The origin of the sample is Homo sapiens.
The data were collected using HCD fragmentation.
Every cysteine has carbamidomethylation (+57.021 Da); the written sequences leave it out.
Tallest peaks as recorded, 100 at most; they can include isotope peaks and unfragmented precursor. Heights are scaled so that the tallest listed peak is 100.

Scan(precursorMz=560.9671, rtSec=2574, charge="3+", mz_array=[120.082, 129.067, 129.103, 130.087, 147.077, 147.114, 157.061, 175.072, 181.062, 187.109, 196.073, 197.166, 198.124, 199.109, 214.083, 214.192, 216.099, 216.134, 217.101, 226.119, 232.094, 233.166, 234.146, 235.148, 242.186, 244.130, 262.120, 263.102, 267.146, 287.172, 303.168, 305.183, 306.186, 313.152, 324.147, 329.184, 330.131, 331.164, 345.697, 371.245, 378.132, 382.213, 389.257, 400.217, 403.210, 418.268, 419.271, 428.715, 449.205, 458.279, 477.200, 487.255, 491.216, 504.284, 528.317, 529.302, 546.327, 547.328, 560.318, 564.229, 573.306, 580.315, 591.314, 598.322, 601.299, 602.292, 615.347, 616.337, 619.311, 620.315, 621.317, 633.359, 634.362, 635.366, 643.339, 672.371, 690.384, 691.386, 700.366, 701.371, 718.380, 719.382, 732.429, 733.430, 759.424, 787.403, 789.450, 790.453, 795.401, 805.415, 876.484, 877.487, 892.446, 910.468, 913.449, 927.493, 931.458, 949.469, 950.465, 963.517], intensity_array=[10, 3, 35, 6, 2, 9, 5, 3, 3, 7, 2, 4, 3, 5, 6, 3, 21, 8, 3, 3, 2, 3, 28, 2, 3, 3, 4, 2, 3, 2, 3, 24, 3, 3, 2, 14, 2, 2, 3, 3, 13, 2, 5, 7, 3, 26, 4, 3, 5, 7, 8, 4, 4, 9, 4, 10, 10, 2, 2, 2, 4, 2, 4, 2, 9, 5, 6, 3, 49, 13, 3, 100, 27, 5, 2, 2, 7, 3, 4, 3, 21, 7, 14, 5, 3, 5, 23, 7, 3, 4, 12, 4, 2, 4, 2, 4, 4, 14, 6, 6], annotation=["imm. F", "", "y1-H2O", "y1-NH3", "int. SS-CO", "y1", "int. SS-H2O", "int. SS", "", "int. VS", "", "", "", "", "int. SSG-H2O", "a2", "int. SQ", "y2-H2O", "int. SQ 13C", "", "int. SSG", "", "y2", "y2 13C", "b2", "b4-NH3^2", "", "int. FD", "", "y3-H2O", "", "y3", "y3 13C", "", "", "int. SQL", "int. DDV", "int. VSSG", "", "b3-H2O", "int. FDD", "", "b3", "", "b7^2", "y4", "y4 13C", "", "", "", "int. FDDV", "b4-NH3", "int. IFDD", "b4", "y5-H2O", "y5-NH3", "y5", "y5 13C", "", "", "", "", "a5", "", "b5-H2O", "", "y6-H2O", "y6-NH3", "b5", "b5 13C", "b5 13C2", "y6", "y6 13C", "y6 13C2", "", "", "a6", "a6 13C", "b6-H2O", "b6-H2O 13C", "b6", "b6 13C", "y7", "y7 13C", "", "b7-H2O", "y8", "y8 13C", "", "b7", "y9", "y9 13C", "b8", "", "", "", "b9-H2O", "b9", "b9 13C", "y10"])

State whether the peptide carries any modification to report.
No reportable modification.

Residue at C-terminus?
Residue: lysine (K).

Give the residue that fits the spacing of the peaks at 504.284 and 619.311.
The distance between the peaks is 115.027, which fits the residue mass of aspartate (D), 115.027.

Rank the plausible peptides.
1) KIFDDVSSGVSQLASK | firm